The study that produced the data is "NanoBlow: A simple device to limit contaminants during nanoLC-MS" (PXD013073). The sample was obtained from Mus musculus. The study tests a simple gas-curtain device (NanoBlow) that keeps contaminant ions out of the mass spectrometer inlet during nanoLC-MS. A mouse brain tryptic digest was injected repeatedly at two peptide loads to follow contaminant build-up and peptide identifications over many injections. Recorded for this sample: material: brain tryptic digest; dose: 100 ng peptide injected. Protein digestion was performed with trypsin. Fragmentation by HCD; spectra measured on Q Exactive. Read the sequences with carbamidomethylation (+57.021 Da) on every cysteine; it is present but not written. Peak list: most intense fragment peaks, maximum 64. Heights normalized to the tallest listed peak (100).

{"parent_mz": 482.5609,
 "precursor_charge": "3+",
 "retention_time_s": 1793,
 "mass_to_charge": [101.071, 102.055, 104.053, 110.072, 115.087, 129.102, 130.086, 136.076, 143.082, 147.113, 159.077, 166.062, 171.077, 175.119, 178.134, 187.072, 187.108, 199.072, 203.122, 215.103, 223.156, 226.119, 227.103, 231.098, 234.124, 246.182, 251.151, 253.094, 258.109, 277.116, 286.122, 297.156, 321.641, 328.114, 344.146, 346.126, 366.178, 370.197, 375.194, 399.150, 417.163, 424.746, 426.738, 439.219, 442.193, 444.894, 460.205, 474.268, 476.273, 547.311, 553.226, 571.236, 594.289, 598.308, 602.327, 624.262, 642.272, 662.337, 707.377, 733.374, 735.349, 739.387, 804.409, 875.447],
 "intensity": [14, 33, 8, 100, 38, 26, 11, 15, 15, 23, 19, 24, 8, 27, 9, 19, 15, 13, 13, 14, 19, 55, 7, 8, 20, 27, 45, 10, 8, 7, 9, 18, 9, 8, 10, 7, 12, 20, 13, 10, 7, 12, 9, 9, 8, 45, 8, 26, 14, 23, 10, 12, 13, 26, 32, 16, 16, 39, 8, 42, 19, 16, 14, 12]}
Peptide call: ESEPQAAADATEVK, 90%
Precursor error: -5.0 ppm | Intensity explained: 33% | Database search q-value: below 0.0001 | Stretches of unproven order: E1-E3, P4-Q5, T11-E12
Fragment ions:
imm(Q) 101.07
a1 102.06
y1-H2O 129.10
y1-NH3 130.09
y1 147.11
b2-H2O 199.07
y2 246.18
internal-AAD 258.11
internal-PQA 297.16
b3-H2O 328.11
b3 346.13
internal-DATE 417.16
internal-SEPQ 442.19
y4 476.27
y5 547.31
b5-H2O 553.23
b5 571.24
b6-H2O 624.26
b6 642.27
y6 662.34
y7 733.37
y8 804.41
y9 875.45
Probable co-eluting peptide: LHDVELHQVAER (3+), giving y1 175.12, b2 251.15, b3 366.18, y4 474.27, b5 594.29, y5 602.33, b6 707.38, y6 739.39